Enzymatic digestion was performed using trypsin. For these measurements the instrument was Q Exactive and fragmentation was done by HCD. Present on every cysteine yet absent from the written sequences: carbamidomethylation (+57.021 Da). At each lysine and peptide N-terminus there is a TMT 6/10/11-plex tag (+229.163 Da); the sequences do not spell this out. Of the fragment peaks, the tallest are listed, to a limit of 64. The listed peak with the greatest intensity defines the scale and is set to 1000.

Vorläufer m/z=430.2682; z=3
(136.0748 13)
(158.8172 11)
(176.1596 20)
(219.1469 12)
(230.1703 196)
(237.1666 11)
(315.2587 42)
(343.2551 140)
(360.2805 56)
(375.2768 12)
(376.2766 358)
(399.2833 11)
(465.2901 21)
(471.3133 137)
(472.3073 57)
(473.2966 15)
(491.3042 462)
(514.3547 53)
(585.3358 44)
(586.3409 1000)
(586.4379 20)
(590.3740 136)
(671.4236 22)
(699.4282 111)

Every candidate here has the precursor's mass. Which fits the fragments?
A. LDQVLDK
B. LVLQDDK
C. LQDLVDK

C; LQDLVDK.

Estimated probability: 0.99
Assigned peaks:
* 586.3409 = b3
* 491.3042 = y2
* 376.2766 = y1
* 230.1703 = intact tag
* 343.2551 = b1
* 471.3133 = b2
* 590.3740 = y3
* 699.4282 = b4
* 315.2587 = a1
* 473.2966 = y2-H2O